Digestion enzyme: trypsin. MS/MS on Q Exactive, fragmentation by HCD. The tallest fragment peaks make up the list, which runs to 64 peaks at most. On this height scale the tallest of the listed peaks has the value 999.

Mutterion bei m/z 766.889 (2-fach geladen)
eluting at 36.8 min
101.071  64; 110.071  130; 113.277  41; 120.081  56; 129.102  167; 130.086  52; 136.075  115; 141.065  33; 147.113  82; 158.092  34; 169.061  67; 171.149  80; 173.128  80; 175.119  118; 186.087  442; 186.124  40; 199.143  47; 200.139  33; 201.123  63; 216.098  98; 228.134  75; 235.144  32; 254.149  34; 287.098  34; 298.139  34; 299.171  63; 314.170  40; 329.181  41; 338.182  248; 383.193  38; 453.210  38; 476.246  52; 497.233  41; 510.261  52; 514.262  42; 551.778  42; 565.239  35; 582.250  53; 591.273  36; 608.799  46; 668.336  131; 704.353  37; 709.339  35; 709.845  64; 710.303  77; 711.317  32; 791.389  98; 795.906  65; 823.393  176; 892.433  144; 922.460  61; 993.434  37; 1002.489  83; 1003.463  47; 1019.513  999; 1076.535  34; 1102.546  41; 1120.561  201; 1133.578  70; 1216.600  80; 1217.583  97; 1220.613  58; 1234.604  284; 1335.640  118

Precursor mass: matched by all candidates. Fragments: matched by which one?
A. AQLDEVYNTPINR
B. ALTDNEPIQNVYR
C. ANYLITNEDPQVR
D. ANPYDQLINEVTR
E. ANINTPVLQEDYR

E, i.e. ANINTPVLQEDYR.

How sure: almost certain
Ion assignments:
* 101.07 = imm. Q
* 136.08 = imm. Y
* 158.09 = a(2)
* 169.06 = b(2)-NH3
* 175.12 = y(1)
* 186.09 = b(2)
* 200.14 = internal NI-CO
* 216.10 = internal NT
* 228.13 = internal NI
* 299.17 = b(3)
* 329.18 = internal INT
* 338.18 = y(2)
* 453.21 = y(3)
* 497.23 = b(5)-NH3
* 510.26 = y(8)++
* 514.26 = b(5)
* 551.78 = y(9)-H2O++
* 582.25 = y(4)
* 608.80 = y(10)-H2O++
* 710.30 = y(5)
* 823.39 = y(6)
* 922.46 = y(7)
* 1002.49 = y(8)-NH3
* 1019.51 = y(8)
* 1102.55 = y(9)-H2O
* 1120.56 = y(9)
* 1216.60 = y(10)-H2O
* 1217.58 = y(10)-NH3
* 1234.60 = y(10)